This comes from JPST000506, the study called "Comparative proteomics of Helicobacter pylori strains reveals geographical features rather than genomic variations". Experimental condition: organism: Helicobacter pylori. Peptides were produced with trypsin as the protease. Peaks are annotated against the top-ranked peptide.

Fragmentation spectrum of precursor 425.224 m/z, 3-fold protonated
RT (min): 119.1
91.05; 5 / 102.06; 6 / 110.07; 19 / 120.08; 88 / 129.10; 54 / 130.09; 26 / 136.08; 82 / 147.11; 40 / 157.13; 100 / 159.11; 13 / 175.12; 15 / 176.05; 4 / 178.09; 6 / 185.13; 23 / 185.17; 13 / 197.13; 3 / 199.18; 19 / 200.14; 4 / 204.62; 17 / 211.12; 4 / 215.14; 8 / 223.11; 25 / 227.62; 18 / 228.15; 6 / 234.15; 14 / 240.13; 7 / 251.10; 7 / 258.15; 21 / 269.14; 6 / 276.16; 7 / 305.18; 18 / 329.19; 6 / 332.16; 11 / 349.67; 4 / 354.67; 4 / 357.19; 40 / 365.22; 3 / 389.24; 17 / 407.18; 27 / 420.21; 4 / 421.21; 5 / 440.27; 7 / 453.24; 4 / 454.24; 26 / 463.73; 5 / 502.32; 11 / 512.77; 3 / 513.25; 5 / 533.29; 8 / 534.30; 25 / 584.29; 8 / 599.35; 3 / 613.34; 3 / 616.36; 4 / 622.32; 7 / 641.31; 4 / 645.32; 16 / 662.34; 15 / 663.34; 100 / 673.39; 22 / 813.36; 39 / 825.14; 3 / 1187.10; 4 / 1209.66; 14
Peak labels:
mz,ion
147.11,y1
276.16,y2
389.24,y3
502.32,y4
616.36,y5
673.39,y6
228.15,b2
357.19,b3
454.24,b4
227.62,b4^2
129.10,y1-18
130.09,y1-17
258.15,y2-18
211.12,b2-17
329.19,a3
102.06,imm(E)
Putative peptide: AREPM(+15.99)GNLLEK (prob. 0.99)
Modifications: oxidation on M5
Elemental formula: C53H92N16O18S
Cleavages seen: 9 of 10
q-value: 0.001
Source protein: Ketol-acid reductoisomerase (NADP(+)) (ilvC, Q9ZMA9)
Residues: 264-274
Taxon: Helicobacter pylori
Neutral mass: 1272.650 Da